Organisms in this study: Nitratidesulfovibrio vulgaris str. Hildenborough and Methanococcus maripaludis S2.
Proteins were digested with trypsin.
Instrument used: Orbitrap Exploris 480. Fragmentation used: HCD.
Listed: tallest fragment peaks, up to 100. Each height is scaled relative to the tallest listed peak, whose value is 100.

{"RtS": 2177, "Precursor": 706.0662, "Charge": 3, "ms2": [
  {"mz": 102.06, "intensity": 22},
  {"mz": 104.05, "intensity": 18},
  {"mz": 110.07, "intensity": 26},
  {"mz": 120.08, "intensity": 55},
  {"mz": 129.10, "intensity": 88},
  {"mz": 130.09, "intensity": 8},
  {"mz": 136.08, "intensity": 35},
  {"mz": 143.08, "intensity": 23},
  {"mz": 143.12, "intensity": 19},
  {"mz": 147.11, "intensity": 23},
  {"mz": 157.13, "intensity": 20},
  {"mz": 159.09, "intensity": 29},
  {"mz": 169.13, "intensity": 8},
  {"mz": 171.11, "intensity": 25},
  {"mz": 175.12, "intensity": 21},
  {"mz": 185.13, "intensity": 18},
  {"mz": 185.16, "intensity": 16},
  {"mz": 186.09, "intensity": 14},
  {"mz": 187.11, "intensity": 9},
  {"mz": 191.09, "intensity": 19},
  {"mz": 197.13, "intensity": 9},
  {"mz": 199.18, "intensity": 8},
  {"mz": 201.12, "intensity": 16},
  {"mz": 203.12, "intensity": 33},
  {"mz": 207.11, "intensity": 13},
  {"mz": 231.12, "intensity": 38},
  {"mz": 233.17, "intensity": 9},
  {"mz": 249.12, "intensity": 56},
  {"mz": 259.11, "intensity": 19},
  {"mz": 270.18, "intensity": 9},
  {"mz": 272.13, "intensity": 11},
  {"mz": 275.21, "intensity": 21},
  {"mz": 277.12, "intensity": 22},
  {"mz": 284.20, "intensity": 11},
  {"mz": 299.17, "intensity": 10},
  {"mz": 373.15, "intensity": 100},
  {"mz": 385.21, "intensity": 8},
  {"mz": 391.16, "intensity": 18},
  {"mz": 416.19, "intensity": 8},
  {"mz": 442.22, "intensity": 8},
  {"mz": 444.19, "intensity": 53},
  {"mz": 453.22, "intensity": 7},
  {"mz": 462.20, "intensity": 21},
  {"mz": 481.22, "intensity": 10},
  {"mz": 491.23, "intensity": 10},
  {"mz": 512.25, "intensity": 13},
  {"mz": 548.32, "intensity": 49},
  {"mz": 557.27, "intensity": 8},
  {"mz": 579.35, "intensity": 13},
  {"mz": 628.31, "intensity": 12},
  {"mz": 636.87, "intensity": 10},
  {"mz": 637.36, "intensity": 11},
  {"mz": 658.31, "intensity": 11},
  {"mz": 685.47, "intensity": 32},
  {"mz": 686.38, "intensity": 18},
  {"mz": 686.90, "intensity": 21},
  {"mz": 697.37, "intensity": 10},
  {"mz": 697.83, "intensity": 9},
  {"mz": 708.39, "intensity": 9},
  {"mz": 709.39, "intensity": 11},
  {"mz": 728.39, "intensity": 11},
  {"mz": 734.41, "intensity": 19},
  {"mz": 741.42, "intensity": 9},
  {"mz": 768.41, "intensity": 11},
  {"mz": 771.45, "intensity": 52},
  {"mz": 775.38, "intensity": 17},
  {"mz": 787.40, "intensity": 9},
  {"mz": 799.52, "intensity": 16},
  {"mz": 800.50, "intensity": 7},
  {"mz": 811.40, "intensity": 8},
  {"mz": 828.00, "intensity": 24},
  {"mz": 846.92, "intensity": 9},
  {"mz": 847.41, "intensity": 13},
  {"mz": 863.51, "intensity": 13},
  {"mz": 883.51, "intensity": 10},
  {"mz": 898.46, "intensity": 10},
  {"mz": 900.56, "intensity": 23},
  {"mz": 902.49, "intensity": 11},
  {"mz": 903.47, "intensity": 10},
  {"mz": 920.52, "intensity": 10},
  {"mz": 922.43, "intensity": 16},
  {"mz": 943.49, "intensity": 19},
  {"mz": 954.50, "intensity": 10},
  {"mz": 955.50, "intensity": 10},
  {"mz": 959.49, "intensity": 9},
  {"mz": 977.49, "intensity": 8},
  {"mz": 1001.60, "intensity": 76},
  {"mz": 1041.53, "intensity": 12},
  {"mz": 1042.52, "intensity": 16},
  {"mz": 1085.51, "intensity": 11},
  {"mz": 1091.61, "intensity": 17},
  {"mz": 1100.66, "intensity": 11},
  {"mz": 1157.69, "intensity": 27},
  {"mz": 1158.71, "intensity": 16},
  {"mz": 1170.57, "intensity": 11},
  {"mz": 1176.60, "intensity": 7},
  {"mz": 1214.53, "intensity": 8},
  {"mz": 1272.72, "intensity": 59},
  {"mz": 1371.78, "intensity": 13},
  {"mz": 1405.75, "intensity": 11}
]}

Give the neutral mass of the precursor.
2115.177 Da; that is (m/z − 1.00728) times 3.

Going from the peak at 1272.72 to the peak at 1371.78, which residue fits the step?
That is a gap of 99.06, so it matches valine (V) (residue mass 99.07).

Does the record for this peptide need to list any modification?
None.

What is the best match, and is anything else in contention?
EFNALGLVDGVTTNPSLIKK [0.99]

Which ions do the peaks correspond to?
a1 (102.06), immonium F (120.08), y1-H2O (129.10), y1-NH3 (130.09), internal-LG-CO (143.12), y1 (147.11), internal-AL-CO (157.13), internal-LG (171.11), internal-AL (185.13), internal-NA (186.09), internal-VT (201.12), a2 (249.12), b2-H2O (259.11), internal-GLV (270.18), internal-VDG (272.13), y2 (275.21), b2 (277.12), internal-LGL (284.20), internal-NAL (299.17), b3-H2O (373.15), internal-GLVD (385.21), b3 (391.16), b4-H2O (444.19), b4 (462.20), b5-H2O (557.27), y11++ (579.35), y12++ (636.87), y6 (685.47), y14-NH3++ (734.41), y15++ (771.45), y7 (799.52), y16++ (828.00), y17++ (863.51), y8 (900.56), y18++ (920.52), b9 (959.49), y9 (1001.60), y10 (1100.66), y11 (1157.69), y12 (1272.72), y13 (1371.78)